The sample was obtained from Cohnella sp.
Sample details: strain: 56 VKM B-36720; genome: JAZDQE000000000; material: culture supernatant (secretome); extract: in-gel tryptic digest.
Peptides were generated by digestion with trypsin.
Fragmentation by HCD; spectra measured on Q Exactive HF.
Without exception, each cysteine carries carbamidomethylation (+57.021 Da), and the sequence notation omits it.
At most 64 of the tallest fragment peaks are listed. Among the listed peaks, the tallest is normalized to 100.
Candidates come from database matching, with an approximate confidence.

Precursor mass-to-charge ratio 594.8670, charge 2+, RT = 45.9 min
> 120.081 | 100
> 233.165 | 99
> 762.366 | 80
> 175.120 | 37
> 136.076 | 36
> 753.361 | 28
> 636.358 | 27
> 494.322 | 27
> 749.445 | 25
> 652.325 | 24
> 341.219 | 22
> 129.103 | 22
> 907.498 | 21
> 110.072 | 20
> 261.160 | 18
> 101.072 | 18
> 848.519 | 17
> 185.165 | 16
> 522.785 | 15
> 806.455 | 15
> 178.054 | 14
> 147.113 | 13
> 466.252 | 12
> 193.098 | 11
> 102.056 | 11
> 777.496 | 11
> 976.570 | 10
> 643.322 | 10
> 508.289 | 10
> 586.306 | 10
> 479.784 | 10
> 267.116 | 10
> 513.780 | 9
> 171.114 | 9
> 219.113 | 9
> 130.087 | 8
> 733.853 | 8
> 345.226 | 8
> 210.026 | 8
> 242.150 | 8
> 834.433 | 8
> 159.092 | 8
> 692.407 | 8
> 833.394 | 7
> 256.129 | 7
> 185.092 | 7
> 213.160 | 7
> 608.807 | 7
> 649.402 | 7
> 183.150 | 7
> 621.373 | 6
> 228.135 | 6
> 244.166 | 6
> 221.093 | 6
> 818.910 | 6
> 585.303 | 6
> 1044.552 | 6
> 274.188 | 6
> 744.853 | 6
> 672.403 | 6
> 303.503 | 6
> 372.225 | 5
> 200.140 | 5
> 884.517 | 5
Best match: VLQVIGLGPHR 99%
PTMs: none | Chemical formula: C54H93N17O13 | Monoisotopic mass: 1187.7139 Da | Precursor error: +4.7 ppm | Share of listed intensity explained: 21% | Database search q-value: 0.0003 | Source protein: Gfo/Idh/MocA family oxidoreductase (KB449_09760, A0ABT6TEJ9) | Residues: 170-180 | Order not fixed by the main ion series: V1-L2, G6-L7, G8-H10
Ions assigned: imm(Q) at 101.072 | imm(H) at 110.072 | y1 at 175.120 | a2 at 185.165 | b2 at 213.160 | b3 at 341.219 | y4 at 466.252 | y6 at 636.358 | y7 at 749.445 | y8 at 848.519 | y9 at 976.570
Probable second peptide in the scan: FIGYSGDHTNALYAVR [z=3] - b2 at 261.160 | y2 at 274.188 | y3 at 345.226 | y4 at 508.289 | y5 at 621.373 | y6 at 692.407 | y7 at 806.455 | y8 at 907.498